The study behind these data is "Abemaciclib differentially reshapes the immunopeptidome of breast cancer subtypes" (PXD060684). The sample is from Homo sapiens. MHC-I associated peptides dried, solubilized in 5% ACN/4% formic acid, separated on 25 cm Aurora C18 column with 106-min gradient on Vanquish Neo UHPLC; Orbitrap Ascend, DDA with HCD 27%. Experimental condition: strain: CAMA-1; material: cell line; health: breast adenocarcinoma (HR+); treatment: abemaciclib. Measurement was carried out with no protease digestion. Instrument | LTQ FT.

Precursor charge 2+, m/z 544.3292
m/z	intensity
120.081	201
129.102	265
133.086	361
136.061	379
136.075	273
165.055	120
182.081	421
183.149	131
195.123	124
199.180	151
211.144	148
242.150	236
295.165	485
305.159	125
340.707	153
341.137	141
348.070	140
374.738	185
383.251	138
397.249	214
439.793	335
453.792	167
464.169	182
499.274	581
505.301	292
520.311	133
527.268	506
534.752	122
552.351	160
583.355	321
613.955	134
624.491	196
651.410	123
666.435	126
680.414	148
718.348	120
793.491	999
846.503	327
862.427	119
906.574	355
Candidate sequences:
  LQKNVPILY | secure
Monoisotopic mass: 1086.6437 Da
Precursor error: +0.1 ppm
Explained intensity: 47%
Bond coverage: 5 of 8
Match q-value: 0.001
Protein: Catenin alpha-1 (CTNNA1, P35221)
Protein positions: 214-222
Residues the ladder does not order: L1-Q2, K3-V5
Interpreted peaks:
- b7, 793.491
- y2, 295.165
- y1, 182.081
- b8, 906.574
- y7, 846.503
- b5, 583.355
- y4, 505.301
- immonium Y, 136.075
- b2, 242.150
- b7 2+, 397.249
- b8 2+, 453.792
- b6 2+, 340.707
- b6, 680.414
- internal-PI, 211.144
- internal-PI-CO, 183.149